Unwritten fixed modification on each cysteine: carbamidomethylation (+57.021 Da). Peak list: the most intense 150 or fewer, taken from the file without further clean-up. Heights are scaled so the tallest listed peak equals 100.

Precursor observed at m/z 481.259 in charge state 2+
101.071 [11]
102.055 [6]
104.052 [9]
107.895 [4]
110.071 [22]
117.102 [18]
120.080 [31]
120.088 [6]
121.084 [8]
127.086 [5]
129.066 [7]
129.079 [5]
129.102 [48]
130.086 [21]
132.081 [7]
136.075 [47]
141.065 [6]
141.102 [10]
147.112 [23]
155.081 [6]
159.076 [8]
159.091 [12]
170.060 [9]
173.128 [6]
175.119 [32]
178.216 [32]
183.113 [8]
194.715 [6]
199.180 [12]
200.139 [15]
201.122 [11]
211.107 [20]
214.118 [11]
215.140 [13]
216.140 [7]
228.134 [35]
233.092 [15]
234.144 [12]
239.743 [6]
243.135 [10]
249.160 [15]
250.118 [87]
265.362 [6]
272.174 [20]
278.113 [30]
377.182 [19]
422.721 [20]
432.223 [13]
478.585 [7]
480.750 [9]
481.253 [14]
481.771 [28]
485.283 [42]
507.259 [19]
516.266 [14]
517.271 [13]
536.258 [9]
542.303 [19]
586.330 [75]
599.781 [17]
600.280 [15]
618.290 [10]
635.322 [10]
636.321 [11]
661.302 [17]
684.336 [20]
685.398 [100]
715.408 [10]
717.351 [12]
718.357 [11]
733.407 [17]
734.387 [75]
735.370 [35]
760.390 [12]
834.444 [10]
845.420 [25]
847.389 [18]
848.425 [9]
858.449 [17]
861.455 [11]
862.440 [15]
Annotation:
  734.387 y6
  129.102 y1-H2O
  228.134 b2
  845.420 y7-NH3
  147.112 y1
  130.086 y1-NH3
  211.107 b2-NH3
  422.721 y7-H2O(2+)
  507.259 y4
  200.139 a2
  862.440 y7
  717.351 y6-NH3
  234.144 y2
  718.357 y6-NH3 M+1
  101.071 Imm-Q
  618.290 y5-NH3
  635.322 y5
Top hit: VQVQCLSK
Certainty: 99%
Modified residues: only the fixed ones; Calculated mass: 960.5063 Da; Share of listed intensity explained: 25%; Bonds covered: 6 of 7; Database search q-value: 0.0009; Source protein: Sortilin-related receptor (SORL1, Q92673); Species: Homo sapiens

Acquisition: Biological source: Homo sapiens. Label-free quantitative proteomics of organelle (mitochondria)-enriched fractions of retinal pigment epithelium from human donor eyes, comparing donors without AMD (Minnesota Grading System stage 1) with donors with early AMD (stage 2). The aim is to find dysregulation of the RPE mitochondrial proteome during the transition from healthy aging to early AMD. Recorded for this sample: material: retinal pigment epithelium, organelle-enriched fraction; clinical group: early AMD (Minnesota Grading System stage 2). Proteins were cut into peptides with trypsin. Run on Orbitrap Fusion Lumos.